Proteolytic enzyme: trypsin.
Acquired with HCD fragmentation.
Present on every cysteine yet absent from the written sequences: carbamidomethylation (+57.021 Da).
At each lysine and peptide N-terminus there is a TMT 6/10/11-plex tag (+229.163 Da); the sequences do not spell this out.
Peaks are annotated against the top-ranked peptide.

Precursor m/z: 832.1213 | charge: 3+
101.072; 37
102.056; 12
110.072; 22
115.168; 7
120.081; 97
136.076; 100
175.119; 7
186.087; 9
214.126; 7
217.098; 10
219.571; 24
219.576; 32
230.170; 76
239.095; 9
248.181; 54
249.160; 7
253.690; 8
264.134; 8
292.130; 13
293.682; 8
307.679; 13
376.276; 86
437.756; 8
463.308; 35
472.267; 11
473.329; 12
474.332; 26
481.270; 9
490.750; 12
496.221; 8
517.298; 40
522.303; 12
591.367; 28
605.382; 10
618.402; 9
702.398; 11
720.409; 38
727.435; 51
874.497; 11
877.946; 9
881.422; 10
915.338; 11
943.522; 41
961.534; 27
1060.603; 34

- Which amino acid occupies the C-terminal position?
  K = lysine.

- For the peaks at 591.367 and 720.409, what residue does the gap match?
  With a residue mass of 129.043, glutamate (E) matches the gap of 129.042.

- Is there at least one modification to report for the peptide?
  The answer is no.

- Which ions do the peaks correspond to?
  y1 +K 376.276 | y2 +S 463.308 | y3 +Q 591.367 | y4 +E 720.409 | b2 +TW 517.298 | b4 +PL 727.435 | b5 +F 874.497 | b6 +S 961.534 | b7 +V 1060.603 | y4-H2O 702.398 | b6-H2O 943.522 | int(YQ-CO) 264.134 | int(YQ) 292.130 | imm(Q) 101.072 | imm(E) 102.056 | imm(F) 120.081 | imm(Y) 136.076 | whole tag 230.170

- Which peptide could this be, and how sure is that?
  TWPLFSVFYQYLEQSK
Confidence in the match: confident, 99%

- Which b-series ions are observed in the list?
  b2, b4, b5, b6 and b7.

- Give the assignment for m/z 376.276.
  m/z 376.276 represents y1, namely the last residue (K), charge 1+.

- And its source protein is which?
  DCN1-like protein 5 (DCUN1D5, Q9BTE7), residues 173 to 188.

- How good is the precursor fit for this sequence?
  Against the calculated m/z of 832.1189, the error is +2.8 ppm.